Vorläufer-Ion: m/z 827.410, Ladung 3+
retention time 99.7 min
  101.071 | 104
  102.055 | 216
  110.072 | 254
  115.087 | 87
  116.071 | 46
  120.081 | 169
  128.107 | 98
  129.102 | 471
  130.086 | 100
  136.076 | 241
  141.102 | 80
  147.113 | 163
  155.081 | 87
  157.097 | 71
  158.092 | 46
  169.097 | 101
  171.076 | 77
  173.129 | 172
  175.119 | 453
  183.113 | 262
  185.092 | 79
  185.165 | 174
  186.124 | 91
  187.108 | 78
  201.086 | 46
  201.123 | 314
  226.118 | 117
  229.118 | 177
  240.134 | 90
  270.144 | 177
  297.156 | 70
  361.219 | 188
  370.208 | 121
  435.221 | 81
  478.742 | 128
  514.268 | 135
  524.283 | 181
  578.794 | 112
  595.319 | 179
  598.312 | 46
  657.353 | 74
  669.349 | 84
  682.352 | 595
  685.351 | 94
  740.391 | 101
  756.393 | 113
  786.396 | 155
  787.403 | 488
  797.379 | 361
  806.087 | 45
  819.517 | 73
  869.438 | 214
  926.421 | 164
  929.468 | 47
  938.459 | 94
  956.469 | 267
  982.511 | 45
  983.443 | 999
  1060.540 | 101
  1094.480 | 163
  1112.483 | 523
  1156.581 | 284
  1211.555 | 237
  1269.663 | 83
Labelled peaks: 102.06 imm. E, 136.08 imm. Y, 157.10 SP-CO internal, 158.09 y1-NH3, 169.10 SV-H2O internal, 173.13 a2, 175.12 y1, 183.11 b2-H2O, 185.09 SP internal, 186.12 GK internal, 187.11 SV internal, 201.09 EA internal, 201.12 b2, 229.12 VE internal, 270.14 b3-H2O, 361.22 y3, 370.21 PSGK internal, 524.28 y4, 578.79 b12++, 595.32 y5, 657.35 b7, 682.35 y6, 740.39 b15-H2O++, 797.38 y7, 926.42 y8, 983.44 y9, 1094.48 y10-H2O, 1112.48 y10, 1156.58 b12, 1211.56 y11, 1269.66 b13
Rank 1: VTSPSGKVEAAEIVEGEDSAYSVR
Estimated confidence: 99%
Formula: C105H170N28O41
Cleavages seen: 13 of 23
Source protein: Filamin-C (FLNC, Q14315)
Position in protein: 2254-2277
Stretches of unproven order: V1-T2, S3-K7, V8-E12, S22-V23

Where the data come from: The biological source of the sample is Homo sapiens. Frag. method: HCD.